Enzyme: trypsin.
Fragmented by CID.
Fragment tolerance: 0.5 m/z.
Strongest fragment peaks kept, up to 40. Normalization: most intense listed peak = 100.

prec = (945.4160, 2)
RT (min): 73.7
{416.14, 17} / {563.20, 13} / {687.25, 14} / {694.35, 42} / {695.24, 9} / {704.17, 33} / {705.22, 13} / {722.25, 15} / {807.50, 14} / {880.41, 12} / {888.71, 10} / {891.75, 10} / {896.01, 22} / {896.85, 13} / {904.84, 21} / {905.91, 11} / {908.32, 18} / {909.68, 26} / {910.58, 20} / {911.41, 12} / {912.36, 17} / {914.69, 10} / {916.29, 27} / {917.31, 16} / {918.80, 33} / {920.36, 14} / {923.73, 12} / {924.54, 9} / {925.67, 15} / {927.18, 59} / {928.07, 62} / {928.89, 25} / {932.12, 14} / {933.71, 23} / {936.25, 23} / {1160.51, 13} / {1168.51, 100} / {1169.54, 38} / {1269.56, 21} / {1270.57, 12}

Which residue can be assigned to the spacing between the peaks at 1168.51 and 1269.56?
gap=101.05; residue=threonine (T); residue mass=101.05

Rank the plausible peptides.
1. EFDNDTPYTIMFGPDK (99%)

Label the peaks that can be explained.
416.14 = y4+, 563.20 = y5+, 694.35 = y6+, 695.24 = y6+ 13C, 704.17 = b6-H2O+, 722.25 = b6+, 807.50 = y7+ or y14++, 908.32 = y8+, 936.25 = precursor-H2O++, 1168.51 = y10+, 1169.54 = y10+ 13C, 1269.56 = y11+, 1270.57 = y11+ 13C

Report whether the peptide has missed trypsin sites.
The peptide contains none.

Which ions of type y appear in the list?
y4, y5, y6, y8, y10 and y11.

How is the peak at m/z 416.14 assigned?
That peak, m/z 416.14, is y4+: the last 4 residues (GPDK), charge 1+.